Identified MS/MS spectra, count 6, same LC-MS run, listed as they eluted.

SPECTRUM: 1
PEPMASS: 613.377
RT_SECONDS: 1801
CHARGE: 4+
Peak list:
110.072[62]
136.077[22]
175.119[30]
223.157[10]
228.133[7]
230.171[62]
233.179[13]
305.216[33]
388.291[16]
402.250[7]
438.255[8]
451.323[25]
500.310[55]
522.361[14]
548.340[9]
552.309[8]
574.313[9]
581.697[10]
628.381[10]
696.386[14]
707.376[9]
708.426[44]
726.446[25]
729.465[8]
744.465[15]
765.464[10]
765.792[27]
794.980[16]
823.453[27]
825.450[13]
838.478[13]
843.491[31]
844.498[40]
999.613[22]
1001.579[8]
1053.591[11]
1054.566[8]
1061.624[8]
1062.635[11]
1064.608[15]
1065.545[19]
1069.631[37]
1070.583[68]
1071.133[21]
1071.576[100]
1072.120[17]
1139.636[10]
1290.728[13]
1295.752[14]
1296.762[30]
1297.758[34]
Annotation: {"y1 +K(tmtpro)": 451.323, "y2 +A": 522.361, "y4 +GE": 708.426, "y5 +D": 823.453, "y6++ +K(tmtpro)": 628.381, "y8++ +PV": 726.446, "b3 +(tmtpro)-FK(tmtpro)D": 999.613, "b3++": 500.310, "b7+++": 581.697, "K(tmtpro)DPV internal": 744.465, "tag ion": 305.216}
Leading candidate: (tmtpro)-FK(tmtpro)DPVK(tmtpro)DGEAK(tmtpro), 0.99

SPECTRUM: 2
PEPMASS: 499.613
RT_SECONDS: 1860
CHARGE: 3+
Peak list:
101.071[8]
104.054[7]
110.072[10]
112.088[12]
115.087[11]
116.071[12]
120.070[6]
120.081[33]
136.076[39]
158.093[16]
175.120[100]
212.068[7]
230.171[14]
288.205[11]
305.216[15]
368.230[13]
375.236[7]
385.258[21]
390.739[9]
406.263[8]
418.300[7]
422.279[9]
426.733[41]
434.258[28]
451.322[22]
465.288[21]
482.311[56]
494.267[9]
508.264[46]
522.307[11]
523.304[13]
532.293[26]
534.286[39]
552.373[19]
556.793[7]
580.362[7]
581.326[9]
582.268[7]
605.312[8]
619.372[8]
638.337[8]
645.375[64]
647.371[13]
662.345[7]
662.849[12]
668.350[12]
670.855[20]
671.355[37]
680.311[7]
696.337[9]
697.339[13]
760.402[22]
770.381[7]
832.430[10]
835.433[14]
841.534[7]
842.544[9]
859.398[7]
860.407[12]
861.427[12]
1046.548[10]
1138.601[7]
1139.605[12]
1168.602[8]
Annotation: {"y1 +R": 175.120, "y2 +L": 288.205, "y3 +P": 385.258, "y4 +P": 482.311, "y5 +Y": 645.375, "y6 +D": 760.402, "y8++ +FR": 532.293, "b1 +(tmtpro)-E": 434.258, "b2 +F": 581.326, "b4++ +RD": 426.733, "b5++ +Y": 508.264, "b6++ +P": 556.793, "b7++ +P": 605.312, "y1-NH3": 158.093, "y3-NH3": 368.230, "y4-NH3": 465.288, "y8-NH3": 1046.548, "b4-NH3": 835.433, "a1": 406.263, "FRDY internal": 582.268, "imm R-NH3": 112.088, "imm F": 120.081, "imm Y": 136.076, "tag ion": 305.216}
Leading candidate: (tmtpro)-EFRDYPPLR, 0.99

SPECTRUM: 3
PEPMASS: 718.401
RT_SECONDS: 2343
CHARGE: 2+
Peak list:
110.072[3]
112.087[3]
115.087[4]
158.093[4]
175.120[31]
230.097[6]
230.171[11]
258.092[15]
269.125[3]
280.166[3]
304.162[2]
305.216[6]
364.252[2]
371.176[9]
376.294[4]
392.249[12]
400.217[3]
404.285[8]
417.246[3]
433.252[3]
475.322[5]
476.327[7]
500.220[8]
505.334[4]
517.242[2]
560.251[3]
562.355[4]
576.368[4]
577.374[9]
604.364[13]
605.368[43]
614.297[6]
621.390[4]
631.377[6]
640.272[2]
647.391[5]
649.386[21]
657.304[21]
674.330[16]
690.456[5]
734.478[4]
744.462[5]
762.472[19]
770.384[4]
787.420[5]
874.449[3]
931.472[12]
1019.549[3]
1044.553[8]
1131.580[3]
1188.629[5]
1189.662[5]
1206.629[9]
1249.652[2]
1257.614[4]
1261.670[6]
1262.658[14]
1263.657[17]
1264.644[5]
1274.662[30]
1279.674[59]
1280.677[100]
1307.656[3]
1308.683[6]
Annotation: {"y1 +R": 175.120, "y2 +E": 304.162, "y3 +L": 417.246, "y5 +PC(cam)": 674.330, "y6 +L": 787.420, "y7 +S": 874.449, "y8 +G": 931.472, "y9 +I": 1044.553, "b1 +(tmtpro)-S": 392.249, "b2 +I": 505.334, "b3 +G": 562.355, "b4 +S": 649.386, "b5 +L": 762.472, "b7 +PC(cam)": 1019.549, "b9 +LE": 1261.670, "y1-NH3": 158.093, "y3-NH3": 400.217, "y4-NH3": 560.251, "y5-NH3": 657.304, "y6-NH3": 770.384, "b4-H2O": 631.377, "b5-H2O": 744.462, "a1": 364.252, "a4": 621.390, "a5": 734.478, "LPC(cam) internal": 371.176, "PC(cam)LE internal": 500.220, "imm R-NH3": 112.087, "tag ion": 305.216}
Leading candidate: (tmtpro)-SIGSLPC(cam)LER, 0.99

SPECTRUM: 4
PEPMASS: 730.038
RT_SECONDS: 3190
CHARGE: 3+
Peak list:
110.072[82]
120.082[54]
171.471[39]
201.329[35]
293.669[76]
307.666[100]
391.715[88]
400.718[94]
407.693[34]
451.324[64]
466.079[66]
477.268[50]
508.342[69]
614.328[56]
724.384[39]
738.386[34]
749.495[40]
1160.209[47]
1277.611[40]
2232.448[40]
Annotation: {"y6": 724.384, "b2 +(tmtpro)-DG": 477.268, "b3 +H": 614.328, "b3++": 307.666, "b5++ +VS": 400.718, "b5-H2O++": 391.715, "imm H": 110.072, "imm F": 120.082}
Leading candidate: (tmtpro)-DGHVSLQEYMAFMISR, 0.90

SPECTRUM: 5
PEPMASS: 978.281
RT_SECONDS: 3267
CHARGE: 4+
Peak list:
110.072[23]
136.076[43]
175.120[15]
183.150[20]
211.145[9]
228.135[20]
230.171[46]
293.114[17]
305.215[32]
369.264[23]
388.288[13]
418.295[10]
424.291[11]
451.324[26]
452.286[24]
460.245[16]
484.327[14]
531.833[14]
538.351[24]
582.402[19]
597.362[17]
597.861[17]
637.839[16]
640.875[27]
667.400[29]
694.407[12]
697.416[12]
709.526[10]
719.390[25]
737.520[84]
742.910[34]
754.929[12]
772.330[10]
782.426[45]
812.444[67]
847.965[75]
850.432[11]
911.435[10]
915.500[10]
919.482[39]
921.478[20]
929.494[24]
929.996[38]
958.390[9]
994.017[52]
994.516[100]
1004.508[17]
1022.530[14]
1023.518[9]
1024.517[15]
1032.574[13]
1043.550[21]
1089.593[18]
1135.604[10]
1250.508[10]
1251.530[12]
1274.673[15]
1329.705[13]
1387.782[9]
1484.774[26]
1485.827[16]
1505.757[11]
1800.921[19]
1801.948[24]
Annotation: {"y1 +K(tmtpro)": 451.324, "y2 +S": 538.351, "y3 +E": 667.400, "y4 +D": 782.426, "y5 +H": 919.482, "y5++": 460.245, "y6 +L": 1032.574, "y7 +G": 1089.593, "y9 +GQ": 1274.673, "y9++": 637.839, "y11++ +PI": 742.910, "b1 +(tmtpro)-K(tmtpro)": 737.520, "b1++": 369.264, "b4++ +PPM": 531.833, "b5++ +M": 597.362, "b6++ +S": 640.875, "b7++ +I": 697.416, "b8++ +D": 754.929, "b9++ +D": 812.444, "b10++ +A": 847.965, "b11++ +Y": 929.494, "b12++ +E": 994.017, "b13++ +V": 1043.550, "y18-NH3++": 1135.604, "a1": 709.526, "LP-CO internal": 183.150, "LP internal": 211.145, "LN internal": 228.135, "YE internal": 293.114, "imm H": 110.072, "imm Y": 136.076, "tag ion": 305.215, "b5++ 13C": 597.861, "b11++ 13C": 929.996, "b12++ 13C": 994.516}
Leading candidate: (tmtpro)-K(tmtpro)PPMMSIDDAYEVLNLPIGQGLHDESK(tmtpro), 0.99

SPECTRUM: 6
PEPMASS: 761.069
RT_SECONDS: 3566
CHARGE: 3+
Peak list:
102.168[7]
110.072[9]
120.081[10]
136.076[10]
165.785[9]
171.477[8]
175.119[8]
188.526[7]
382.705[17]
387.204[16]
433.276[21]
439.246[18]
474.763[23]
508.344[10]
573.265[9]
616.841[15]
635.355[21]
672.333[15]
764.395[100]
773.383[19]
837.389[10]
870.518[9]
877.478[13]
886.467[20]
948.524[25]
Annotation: {"y1 +R": 175.119, "y7": 837.389, "b1 +(tmtpro)-Q": 433.276, "b3 +MA": 635.355, "b4 +E": 764.395, "b5 +I": 877.478, "b6 +A": 948.524, "y3-CH4SO": 387.204, "y5-CH4SO": 573.265, "y6-CH4SO": 672.333, "y7-CH4SO": 773.383, "y8-CH4SO": 886.467}
Leading candidate: (tmtpro)-QMAEIAVNAVLTVADM(ox)ER, 0.90

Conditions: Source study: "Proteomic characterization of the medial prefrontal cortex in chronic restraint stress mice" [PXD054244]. The sample is from Mus musculus. The sample: material: medial prefrontal cortex. Digestion protease: trypsin. Instrument of acquisition: Orbitrap Fusion Lumos.